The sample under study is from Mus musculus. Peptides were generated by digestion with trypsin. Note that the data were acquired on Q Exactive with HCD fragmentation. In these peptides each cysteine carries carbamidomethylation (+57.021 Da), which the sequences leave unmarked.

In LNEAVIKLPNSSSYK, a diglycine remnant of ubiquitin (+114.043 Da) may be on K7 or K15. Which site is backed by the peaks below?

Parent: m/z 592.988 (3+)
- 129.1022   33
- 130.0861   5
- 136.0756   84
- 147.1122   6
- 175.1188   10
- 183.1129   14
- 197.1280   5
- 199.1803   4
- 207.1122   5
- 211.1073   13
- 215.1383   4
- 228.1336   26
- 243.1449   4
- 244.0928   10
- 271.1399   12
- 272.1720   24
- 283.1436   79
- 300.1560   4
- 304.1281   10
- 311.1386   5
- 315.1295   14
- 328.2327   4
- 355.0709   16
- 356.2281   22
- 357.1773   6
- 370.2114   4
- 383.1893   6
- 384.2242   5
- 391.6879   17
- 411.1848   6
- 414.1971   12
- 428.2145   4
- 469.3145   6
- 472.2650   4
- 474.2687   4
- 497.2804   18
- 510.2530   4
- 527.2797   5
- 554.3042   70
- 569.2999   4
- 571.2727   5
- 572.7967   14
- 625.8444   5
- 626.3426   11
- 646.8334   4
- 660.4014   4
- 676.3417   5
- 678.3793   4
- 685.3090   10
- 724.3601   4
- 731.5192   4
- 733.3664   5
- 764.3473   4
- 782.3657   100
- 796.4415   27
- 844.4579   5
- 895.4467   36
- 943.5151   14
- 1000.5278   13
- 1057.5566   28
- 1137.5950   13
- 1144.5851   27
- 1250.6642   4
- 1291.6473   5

The modification is placed on K7, which gives LNEAVIK(+114.04)LPNSSSYK. K7 accounts for y7++ at 391.6879, y7 at 782.3657 and y8 at 895.4467, which K15 cannot do.

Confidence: 99%
Fragment ions: 147.11 [y1] | 571.27 [y5] | 685.31 [y6] | 782.37 [y7] | 391.69 [y7++] | 895.45 [y8] | 1137.60 [y9] | 569.30 [y9++] | 1250.66 [y10] | 625.84 [y10++] | 228.13 [b2] | 357.18 [b3] | 428.21 [b4] | 527.28 [b5] | 129.10 [y1-H2O] | 130.09 [y1-NH3] | 764.35 [y7-H2O] | 211.11 [b2-NH3] | 411.18 [b4-NH3] | 510.25 [b5-NH3] | 300.16 [EAV internal] | 315.13 [NEA internal] | 414.20 [NEAV internal] | 469.31 [IK(+114.04)L internal] | 136.08 [Imm-Y]